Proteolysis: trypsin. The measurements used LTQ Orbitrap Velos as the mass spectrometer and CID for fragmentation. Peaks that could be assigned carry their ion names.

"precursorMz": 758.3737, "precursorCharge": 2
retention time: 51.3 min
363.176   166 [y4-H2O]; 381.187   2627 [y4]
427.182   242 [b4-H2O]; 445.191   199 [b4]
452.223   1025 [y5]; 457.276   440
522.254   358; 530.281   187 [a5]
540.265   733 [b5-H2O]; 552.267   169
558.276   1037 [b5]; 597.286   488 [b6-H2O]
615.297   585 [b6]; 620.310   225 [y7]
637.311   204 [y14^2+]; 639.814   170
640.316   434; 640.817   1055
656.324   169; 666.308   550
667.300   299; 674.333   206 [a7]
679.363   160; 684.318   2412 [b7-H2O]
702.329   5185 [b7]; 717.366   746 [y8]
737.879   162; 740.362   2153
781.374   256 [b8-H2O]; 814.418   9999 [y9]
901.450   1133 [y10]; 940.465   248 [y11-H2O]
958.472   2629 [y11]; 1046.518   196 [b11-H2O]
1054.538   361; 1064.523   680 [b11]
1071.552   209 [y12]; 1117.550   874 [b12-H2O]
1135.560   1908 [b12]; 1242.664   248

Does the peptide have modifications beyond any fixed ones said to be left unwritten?
No modifications to list.

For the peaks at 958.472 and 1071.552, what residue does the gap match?
It works out to 113.080, which fits leucine or isoleucine (L/I) (residue mass 113.084).

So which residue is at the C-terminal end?
Alanine, symbol A.

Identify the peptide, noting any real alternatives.
* ELDSLGSPPPAAPGHA: very high, 99%

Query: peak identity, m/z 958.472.
At m/z 958.472 the ion is y11, which denotes the last 11 residues (GSPPPAAPGHA), charge 1+.

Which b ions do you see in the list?
b4, b5, b6, b7, b11 and b12.

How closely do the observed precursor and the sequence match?
Taking 758.3755 as the calculated m/z, the error equals -2.4 ppm.

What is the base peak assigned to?
The m/z 814.418 peak is y9, meaning the last 9 residues (PPPAAPGHA), charge 1+.